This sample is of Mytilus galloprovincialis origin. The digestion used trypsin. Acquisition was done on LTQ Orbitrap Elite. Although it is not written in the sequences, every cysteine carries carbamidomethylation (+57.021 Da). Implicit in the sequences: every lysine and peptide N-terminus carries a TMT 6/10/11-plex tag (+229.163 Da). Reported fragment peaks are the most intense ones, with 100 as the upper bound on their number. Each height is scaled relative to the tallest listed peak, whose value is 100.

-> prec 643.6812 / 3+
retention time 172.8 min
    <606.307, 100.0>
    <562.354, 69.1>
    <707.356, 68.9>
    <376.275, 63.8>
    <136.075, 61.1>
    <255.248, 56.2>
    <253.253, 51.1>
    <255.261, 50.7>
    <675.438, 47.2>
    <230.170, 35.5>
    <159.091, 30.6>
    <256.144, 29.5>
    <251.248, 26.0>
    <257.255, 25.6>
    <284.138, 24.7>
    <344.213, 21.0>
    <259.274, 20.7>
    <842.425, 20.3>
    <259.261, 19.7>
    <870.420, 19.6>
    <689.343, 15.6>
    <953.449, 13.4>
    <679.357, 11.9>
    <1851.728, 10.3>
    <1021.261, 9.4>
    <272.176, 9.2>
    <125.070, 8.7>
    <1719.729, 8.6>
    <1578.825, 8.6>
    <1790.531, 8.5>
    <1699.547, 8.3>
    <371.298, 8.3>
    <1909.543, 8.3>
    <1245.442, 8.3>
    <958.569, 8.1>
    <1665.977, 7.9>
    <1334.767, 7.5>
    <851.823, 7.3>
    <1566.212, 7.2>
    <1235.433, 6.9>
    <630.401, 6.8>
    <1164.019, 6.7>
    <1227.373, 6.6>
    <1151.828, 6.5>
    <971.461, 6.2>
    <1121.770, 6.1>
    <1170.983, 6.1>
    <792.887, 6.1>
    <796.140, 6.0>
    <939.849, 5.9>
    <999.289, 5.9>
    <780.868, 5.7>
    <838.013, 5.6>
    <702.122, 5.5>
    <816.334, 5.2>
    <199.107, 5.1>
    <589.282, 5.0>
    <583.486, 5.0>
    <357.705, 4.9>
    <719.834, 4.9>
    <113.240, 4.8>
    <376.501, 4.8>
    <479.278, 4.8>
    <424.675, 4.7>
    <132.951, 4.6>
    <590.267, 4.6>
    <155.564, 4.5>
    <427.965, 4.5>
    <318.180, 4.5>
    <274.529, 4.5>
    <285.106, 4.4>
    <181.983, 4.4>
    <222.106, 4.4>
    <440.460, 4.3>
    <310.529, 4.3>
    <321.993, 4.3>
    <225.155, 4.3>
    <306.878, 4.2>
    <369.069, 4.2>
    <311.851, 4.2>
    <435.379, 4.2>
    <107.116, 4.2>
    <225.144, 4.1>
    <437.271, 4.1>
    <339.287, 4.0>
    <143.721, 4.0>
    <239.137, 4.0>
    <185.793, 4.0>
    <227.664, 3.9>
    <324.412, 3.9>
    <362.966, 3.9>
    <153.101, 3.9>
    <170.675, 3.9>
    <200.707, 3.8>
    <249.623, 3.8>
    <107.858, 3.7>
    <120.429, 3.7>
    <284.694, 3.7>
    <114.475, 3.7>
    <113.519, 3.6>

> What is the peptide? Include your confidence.
NFDTYTPWLWK [near certain, 99%]

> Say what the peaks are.
376.275 (y1), 562.354 (y2), 675.438 (y3), 958.569 (y5), 344.213 (b1), 606.307 (b3), 707.356 (b4), 870.420 (b5), 971.461 (b6), 589.282 (b3-NH3), 689.343 (b4-H2O), 953.449 (b6-H2O), 679.357 (a4), 842.425 (a5), 199.107 (int. TP), 256.144 (int. PW-CO), 284.138 (int. PW), 136.075 (immonium Y), 159.091 (immonium W), 230.170 (cleaved tag)

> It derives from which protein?
Metalloendopeptidase (MGAL_10B089820, A0A8B6E910), residues 146 to 156.

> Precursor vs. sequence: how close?
By calculation the m/z is 643.6819, which means an error of -1.1 ppm.